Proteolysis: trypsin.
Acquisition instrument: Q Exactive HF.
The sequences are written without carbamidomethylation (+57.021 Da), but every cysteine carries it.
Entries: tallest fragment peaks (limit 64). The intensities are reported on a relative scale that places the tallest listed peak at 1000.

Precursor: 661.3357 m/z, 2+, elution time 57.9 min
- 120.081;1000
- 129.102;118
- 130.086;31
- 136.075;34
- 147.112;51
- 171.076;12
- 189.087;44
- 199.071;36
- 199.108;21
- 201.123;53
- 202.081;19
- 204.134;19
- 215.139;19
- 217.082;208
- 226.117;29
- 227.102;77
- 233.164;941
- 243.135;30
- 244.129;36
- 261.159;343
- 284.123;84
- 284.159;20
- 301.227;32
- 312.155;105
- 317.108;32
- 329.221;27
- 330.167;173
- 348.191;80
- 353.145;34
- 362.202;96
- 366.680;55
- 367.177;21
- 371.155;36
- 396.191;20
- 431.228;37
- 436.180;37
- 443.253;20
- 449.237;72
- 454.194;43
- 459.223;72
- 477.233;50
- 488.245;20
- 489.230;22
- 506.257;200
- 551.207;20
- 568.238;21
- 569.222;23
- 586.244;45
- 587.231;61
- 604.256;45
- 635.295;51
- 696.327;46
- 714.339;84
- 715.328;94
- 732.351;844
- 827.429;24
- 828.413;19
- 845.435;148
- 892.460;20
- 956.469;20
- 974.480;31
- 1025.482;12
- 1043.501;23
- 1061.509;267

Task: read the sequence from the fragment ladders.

The precursor sits at m/z 661.3357 with charge 2+, so the neutral mass is 1320.657 Da.

y series, reading in from the C-terminus, initial value water plus a proton (19.018):
y1 147.112: +128.094 = K
y3 362.202: +215.090 = possibly N + T, or Q + S
y4 449.237: +87.035 = S
y5 506.257: +57.020 = G
y6 635.295: +129.038 = E
y7 732.351: +97.056 = P
y8 845.435: +113.084 = L/I
y9 974.480: +129.045 = E
Between the last y ion and the whole peptide (MH+): 347.18 = a gap of unknown composition

We read the b series from the N-terminus, starting from a proton (1.007):
b2 261.159: +260.152 = possibly F + L/I
b3 348.191: +87.032 = S
b4 477.233: +129.042 = E
b? 1061.509: +584.276 = a gap of unknown composition
Interval from the last b ion to the full peptide (MH+ less H2O): 242.14 = possibly E + L/I, or K + N

Across the two ladders, b 1061.509 to the complement of y 362.202: 101.04 = T
Across the two ladders, b 1061.509 to the complement of y 147.112: 114.05 = N

Sequence with mass gaps: [gap 260.152]SELPEGSTNK. Any L could be I.

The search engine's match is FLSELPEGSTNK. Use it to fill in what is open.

Gap 260.152 -> FL (260.152)
The peptide's calculated mass is 1320.656 Da.

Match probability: 99%
Ion assignments: immonium F 120.081, y1-H2O 129.102, y1-NH3 130.086, y1 147.112, internal ST-H2O 171.076, internal ST 189.087, internal SE-H2O 199.071, internal PE-CO 199.108, internal LS 201.123, internal EL-CO 215.139, internal SE 217.082, internal PE 227.102, a2 233.164, internal EL 243.135, y2-NH3 244.129, b2 261.159, internal PEG 284.123, internal LSE-H2O 312.155, internal LSE 330.167, b3 348.191, y3 362.202, y7++ 366.680, internal PEGS 371.155, y4-H2O 431.228, y4 449.237, b4-H2O 459.223, b4 477.233, y5-H2O 488.245, y5-NH3 489.230, y5 506.257, internal PEGSTN 586.244, y6 635.295, y7-H2O 714.339, y7-NH3 715.328, y7 732.351, y8-H2O 827.429, y8-NH3 828.413, y8 845.435, y9-H2O 956.469, y9 974.480, b10-H2O 1043.501, b10 1061.509